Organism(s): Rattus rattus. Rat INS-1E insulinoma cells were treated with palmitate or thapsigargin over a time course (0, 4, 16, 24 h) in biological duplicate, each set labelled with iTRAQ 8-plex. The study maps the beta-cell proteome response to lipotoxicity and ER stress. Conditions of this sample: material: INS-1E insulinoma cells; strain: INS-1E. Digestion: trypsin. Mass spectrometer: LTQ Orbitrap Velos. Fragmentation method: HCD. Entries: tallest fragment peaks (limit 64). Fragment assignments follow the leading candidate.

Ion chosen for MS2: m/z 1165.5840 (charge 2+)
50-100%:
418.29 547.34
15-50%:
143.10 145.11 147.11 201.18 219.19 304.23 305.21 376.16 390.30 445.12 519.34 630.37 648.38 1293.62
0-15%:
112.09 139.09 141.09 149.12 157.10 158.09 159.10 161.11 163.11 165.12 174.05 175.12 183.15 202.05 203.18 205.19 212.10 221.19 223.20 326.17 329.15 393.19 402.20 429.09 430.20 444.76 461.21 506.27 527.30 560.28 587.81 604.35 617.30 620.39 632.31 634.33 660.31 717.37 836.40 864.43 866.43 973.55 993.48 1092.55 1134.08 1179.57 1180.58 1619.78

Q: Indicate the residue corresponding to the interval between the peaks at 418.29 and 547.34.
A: Observed 129.05, residue mass 129.04, matched to glutamate (E).

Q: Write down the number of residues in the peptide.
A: Peptide length = 16 residues.

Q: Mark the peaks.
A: y1 (175.12), y2 (393.19), y3 (506.27), y4 (634.33), b1 (418.29), b2 (547.34), b3 (648.38), b6 (973.55), y1-NH3 (158.09), y2-NH3 (376.16), y4-NH3 (617.30), y5-CH4SO (717.37), y6-CH4SO (864.43), y7-CH4SO (993.48), y8-CH4SO (1092.55), y9-CH4SO (1179.57), y10-CH4SO (1293.62), b3-H2O (630.37), a1 (390.30), a2 (519.34), a3 (620.39), int. PLD (326.17), int. LDNS (430.20), immonium R-NH3 (112.09), tag ion (305.21), y9-CH4SO isotope (1180.58)

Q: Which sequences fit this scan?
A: [+304.2054]-LETPLDNSVEFM[+15.9949]QIW[+31.9898]R - strong, 90%

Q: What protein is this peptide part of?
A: Secretagogin (Scgn, Q6R556, Rattus norvegicus), residues 100 to 115.